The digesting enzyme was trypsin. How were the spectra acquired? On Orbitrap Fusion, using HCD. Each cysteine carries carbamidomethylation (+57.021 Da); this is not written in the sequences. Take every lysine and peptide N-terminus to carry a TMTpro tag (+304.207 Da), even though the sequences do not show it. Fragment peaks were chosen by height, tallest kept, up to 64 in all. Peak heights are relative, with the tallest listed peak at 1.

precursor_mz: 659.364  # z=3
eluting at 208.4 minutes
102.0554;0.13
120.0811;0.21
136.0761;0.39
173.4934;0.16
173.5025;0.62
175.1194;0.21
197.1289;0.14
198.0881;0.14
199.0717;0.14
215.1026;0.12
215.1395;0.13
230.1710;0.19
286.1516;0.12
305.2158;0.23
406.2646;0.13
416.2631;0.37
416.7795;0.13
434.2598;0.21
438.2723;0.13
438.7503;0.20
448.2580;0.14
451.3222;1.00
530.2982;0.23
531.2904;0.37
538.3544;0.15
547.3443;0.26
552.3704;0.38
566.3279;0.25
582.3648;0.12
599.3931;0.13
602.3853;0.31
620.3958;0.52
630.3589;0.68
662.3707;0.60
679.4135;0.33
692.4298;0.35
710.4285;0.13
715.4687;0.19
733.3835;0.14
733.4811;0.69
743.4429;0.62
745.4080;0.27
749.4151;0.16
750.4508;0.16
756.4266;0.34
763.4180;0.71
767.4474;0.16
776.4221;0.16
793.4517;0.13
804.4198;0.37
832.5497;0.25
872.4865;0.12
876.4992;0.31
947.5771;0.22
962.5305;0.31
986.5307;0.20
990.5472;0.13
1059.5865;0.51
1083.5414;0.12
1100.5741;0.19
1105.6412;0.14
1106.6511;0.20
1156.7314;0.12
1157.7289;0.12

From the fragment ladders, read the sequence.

Neutral mass 1975.070 Da (precursor m/z 659.364, 3+).

y series, read from the C-terminus, beginning at water plus a proton (19.018):
y1 175.1194: +156.1016 = R
y3 416.2631: +241.1437 = maybe L/I + Q; order not shown
y4 531.2904: +115.0273 = D
y5 630.3589: +99.0685 = V
y6 743.4429: +113.0840 = L/I
y7 872.4865: +129.0436 = E
y8 986.5307: +114.0442 = N
y9 1100.5741: +114.0434 = N
Last y -> MH+ (whole peptide): 875.50 = a gap that this step does not resolve

b series, read from the N-terminus, starting from a proton (1.007):
b1 434.2598: +433.2525 = E with the terminal +304.21
b2 547.3443: +113.0845 = L/I
b3 662.3707: +115.0264 = D
b4 763.4180: +101.0473 = T
b5 876.4992: +113.0812 = L/I
b6 990.5472: +114.0480 = N

Putting the steps together: ELDTLNNELVD(241.1437 Da)R. This is not a full sequence. I and L are not distinguished.

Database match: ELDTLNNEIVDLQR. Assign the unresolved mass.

- LQ: calculated 241.143, observed 241.1437
Its calculated mass is 1975.055 Da, and the precursor gives 1975.070.

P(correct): 0.90
Ion assignments: 763.4180 = b4, 630.3589 = y5, 743.4429 = y6, 662.3707 = b3, 416.2631 = y3, 531.2904 = y4, 876.4992 = b5, 745.4080 = b4-18, 547.3443 = b2, 305.2158 = intact tag, 434.2598 = b1, 175.1194 = y1, 986.5307 = y8, 1100.5741 = y9, 102.0554 = E immonium, 406.2646 = a1, 990.5472 = b6, 1083.5414 = y9-17, 286.1516 = y2-17, 872.4865 = y7